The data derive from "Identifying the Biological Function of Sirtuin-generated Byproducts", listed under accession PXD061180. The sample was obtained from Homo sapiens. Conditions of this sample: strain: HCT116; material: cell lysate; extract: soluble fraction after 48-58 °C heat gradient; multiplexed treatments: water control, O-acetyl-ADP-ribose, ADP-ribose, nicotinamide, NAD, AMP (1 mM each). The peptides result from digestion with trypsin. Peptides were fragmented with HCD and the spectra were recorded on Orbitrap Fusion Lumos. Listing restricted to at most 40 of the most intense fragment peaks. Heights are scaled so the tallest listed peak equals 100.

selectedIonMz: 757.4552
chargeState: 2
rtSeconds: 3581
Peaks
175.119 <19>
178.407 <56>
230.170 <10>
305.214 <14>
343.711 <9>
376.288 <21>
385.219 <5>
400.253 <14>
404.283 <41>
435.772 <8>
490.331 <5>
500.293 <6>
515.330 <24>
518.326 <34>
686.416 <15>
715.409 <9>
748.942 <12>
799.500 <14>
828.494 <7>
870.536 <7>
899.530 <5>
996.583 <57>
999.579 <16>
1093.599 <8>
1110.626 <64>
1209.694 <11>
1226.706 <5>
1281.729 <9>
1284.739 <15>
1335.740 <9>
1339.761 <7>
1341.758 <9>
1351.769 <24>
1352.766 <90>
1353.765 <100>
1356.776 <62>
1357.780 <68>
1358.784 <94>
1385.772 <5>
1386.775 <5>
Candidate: (tmtpro)-VNPALAELNLR, 99%
PTMs: a TMTpro tag on the N-terminus
Calculated monoisotopic mass: 1512.8949 Da
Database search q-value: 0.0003
From protein: Ribonuclease inhibitor (RNH1, P13489)
Protein's organism: Homo sapiens
Fragment assignments:
175.12: y1
305.21: cleaved tag
376.29: a1
385.22: y3-NH3
404.28: b1
490.33: a2
515.33: y4
518.33: b2
686.42: b4
715.41: y6
748.94: prec-NH3++
799.50: b5
828.49: y7
870.54: b6
899.53: y8
996.58: y9
999.58: b7
1093.60: y10-NH3
1110.63: y10
1226.71: b9